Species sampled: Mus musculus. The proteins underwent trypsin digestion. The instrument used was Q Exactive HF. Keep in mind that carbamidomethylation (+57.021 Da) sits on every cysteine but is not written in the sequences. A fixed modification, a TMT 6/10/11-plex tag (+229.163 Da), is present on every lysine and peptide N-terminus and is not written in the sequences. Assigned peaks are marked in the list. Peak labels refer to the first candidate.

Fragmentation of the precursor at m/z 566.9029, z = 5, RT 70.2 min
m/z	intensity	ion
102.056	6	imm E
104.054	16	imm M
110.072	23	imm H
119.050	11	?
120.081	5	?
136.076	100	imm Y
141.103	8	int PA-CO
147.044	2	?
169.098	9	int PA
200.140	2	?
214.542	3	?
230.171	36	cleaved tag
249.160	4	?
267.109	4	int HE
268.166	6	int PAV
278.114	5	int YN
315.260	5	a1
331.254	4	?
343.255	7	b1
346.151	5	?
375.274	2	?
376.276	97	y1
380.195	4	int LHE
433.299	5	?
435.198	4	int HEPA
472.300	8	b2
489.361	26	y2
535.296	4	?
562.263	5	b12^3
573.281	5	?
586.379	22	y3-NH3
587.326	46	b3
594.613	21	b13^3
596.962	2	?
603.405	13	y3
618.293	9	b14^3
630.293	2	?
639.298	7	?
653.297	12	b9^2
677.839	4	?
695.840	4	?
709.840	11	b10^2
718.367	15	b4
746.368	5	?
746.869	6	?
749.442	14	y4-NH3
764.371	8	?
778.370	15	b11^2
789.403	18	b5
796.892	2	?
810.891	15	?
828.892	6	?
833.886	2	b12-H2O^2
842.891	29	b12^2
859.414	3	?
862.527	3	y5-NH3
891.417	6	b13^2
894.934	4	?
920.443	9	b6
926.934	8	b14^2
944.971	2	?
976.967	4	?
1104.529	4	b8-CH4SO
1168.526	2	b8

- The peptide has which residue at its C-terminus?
  K = lysine.

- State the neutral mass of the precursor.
  With 1.00728 as the proton mass, (m/z − 1.00728) × 5 = 2829.478 Da.

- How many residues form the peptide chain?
  20 residues in total.

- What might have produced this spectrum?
  IEDMAMM[+15.9949]THLHEPAVLYNLK
Estimated probability: 95%

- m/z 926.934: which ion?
  mz=926.934; ion=b14^2; description=the first 14 residues (IEDMAMMTHLHEPA), charge 2+

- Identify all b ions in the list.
  b1, b2, b3, b4, b5, b6, b8, b9, b10, b11, b12, b13 and b14.

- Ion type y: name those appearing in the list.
  y1, y2 and y3.